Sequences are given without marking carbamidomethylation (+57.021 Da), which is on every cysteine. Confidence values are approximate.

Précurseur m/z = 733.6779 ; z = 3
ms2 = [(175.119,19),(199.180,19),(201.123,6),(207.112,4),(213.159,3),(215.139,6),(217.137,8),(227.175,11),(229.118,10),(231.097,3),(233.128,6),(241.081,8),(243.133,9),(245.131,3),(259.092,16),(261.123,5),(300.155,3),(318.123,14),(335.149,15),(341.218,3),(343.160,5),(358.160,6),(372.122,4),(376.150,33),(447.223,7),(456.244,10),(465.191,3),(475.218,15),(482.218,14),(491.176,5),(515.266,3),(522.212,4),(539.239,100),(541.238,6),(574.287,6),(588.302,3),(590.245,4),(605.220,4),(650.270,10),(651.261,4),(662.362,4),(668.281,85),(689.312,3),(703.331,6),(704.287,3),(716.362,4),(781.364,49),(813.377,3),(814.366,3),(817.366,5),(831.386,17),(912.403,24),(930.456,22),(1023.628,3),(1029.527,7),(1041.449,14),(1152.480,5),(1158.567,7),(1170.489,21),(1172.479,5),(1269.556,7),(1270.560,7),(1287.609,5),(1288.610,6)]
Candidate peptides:
1) LINDPYDVVEEMLEGFCR (99%)
Monoisotopic mass: 2198.0024 Da; Precursor mass error: +4.3 ppm; Matched intensity: 92%; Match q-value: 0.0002; Protein: PTS-dependent dihydroxyacetone kinase,dihydroxyacetone-binding subunit DhaK (dhaK, F4LS04); Taxon: Tepidanaerobacter acetatoxydans; Measured neutral mass: 2198.012 Da; Residues the ladder does not order: P5-Y6
Marked peaks:
mz,ion
175.119,y1+
199.180,a2+
201.123,int. VE-CO
215.139,int. LE-CO
217.137,int. ML-CO
227.175,b2+
229.118,int. VE
231.097,int. EE-CO
233.128,int. PY-CO
241.081,int. EE-H2O
243.133,int. LE
245.131,int. ML
259.092,int. EE
261.123,int. PY
300.155,int. LEG
318.123,y2-NH3+
335.149,y2+
341.218,b3+
343.160,int. IND
358.160,int. VEE
376.150,int. DPY
447.223,int. LEGF
456.244,b4+
465.191,y3-NH3+
475.218,int. PYDV
482.218,y3+
491.176,int. DPYD
522.212,y4-NH3+
539.239,y4+
574.287,int. PYDVV
650.270,y5-H2O+
668.281,y5+
703.331,int. PYDVVE
716.362,b6+
781.364,y6+
813.377,b7-H2O+
814.366,b7-NH3+
831.386,b7+
912.403,y7+
930.456,b8+
1029.527,b9+
1041.449,y8+
1152.480,y9-H2O+
1158.567,b10+
1170.489,y9+
1269.556,y10+
1270.560,y10+ 13C
1287.609,b11+
1288.610,b11+ 13C

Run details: Recorded for this sample: organism: SEM1b microbial consortium (Ruminiclostridium thermocellum, Coprothermobacter proteolyticus, Methanothermobacter thermautotrophicus and others); material: cells from culture; medium: spruce cellulose medium; time: 18 h. Peptides were produced with trypsin as the protease. Instrument: Q Exactive (fragmentation by HCD).